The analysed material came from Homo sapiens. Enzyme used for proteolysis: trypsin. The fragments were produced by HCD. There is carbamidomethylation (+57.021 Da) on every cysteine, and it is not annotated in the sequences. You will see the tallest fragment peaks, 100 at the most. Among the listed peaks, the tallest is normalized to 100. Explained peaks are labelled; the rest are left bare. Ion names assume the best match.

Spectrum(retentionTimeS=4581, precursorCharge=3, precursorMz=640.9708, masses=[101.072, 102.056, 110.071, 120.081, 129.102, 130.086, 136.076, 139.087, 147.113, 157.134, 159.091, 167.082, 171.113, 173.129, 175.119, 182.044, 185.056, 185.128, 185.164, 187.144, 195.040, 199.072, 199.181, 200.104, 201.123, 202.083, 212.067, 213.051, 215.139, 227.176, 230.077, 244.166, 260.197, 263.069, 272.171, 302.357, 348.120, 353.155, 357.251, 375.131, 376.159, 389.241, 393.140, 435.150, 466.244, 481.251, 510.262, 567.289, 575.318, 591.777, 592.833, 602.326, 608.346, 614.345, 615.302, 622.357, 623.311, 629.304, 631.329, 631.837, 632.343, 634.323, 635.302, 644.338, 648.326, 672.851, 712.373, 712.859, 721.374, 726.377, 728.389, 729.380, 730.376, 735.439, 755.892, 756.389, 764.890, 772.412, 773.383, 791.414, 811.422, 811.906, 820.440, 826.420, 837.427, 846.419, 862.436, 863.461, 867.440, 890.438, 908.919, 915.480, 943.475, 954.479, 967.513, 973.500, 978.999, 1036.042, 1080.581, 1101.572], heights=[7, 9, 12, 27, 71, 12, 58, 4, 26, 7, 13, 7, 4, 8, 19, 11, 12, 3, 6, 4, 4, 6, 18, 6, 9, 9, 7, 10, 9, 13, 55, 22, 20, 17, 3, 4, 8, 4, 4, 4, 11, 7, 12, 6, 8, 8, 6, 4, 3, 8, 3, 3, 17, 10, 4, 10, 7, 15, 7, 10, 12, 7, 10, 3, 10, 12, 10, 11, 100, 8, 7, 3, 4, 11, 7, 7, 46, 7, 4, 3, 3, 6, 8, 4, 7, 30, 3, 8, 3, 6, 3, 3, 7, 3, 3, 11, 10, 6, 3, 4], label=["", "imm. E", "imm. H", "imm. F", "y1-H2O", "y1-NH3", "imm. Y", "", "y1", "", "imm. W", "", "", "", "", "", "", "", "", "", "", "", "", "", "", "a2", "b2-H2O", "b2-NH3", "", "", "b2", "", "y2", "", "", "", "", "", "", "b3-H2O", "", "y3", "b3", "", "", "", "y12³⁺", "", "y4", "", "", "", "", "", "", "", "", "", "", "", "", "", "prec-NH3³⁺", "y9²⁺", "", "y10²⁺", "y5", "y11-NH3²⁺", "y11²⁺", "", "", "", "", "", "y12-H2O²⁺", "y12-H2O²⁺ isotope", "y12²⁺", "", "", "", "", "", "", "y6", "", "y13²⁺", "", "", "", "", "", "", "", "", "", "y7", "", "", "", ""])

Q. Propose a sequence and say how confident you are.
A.
#1 DNYSPGWKFNHWELK (99%)